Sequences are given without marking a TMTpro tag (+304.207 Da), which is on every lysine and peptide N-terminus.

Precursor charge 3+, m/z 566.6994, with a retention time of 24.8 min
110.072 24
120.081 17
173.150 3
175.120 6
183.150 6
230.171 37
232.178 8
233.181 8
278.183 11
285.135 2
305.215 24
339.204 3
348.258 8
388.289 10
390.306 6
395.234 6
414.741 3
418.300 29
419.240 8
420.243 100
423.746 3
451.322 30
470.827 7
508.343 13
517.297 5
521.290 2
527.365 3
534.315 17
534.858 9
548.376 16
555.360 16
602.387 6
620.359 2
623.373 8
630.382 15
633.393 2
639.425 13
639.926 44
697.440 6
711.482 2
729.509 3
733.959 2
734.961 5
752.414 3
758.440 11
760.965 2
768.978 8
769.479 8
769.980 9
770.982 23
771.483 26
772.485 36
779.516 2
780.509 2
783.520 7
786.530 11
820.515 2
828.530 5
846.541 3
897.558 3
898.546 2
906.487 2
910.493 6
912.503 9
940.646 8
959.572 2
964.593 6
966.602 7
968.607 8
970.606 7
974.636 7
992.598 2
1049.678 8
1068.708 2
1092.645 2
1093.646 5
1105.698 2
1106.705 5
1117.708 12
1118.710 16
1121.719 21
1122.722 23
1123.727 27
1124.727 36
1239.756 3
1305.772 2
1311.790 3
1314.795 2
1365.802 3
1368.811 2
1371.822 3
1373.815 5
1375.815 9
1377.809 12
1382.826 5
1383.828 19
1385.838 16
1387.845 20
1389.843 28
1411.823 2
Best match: DPLQGKK, strong, 85%
Calculated mass: 1697.0657 Da
Error: +6.3 ppm
Bond coverage: 5 of 6
Fragment assignments: 420.243 -> b1, 639.926 -> y6^2+, 451.322 -> y1, 305.215 -> whole tag, 630.382 -> b3, 758.440 -> b4, 534.858 -> y4^2+, 940.646 -> y3, 470.827 -> y3^2+, 602.387 -> a3, 517.297 -> b2, 828.530 -> PLQGK internal, 339.204 -> PLQ internal, 1068.708 -> y4

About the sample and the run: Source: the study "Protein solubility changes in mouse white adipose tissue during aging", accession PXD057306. Material from Mus musculus was analysed. Recorded for this sample: run type: fraction series; material: white adipose tissue; fraction: basic pH reverse phase fraction 34. Protease for the digest: trypsin. Fragmentation by HCD; spectra measured on Q Exactive HF.